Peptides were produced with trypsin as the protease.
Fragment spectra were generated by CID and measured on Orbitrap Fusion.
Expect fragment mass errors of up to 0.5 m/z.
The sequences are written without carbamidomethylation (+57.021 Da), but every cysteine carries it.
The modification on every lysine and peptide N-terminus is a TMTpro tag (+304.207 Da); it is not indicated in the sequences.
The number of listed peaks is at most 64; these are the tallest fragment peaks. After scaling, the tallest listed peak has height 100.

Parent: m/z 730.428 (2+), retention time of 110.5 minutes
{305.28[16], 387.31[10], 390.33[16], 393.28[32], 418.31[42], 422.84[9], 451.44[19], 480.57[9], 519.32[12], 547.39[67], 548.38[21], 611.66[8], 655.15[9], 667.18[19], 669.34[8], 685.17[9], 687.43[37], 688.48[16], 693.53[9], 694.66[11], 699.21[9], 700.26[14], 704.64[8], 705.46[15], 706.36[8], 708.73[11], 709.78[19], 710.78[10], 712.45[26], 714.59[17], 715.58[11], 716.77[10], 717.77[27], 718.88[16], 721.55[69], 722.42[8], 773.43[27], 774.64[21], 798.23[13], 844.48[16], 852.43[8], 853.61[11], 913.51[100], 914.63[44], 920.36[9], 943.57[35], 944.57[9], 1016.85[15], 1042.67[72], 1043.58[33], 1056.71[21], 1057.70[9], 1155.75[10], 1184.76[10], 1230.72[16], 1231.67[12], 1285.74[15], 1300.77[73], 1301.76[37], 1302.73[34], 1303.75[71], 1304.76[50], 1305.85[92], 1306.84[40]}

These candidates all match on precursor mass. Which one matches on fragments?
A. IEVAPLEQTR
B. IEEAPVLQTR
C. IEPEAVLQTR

(C)
Matches among the b and y ions: 8 for A, 9 for B and 11 for C.

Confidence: 99%
Identified fragments: a1 (390.33) | b1 (418.31) | a2 (519.32) | b2 (547.39) | b2 iso1 (548.38) | y6 (687.43) | y6 iso1 (688.48) | prec-H2O^2 (721.55) | b4 (773.43) | b5 (844.48) | y8 (913.51) | y8 iso1 (914.63) | b6 (943.57) | b6 iso1 (944.57) | y9 (1042.67) | y9 iso1 (1043.58) | b7 (1056.71) | b7 iso1 (1057.70) | b8 (1184.76) | b9 (1285.74)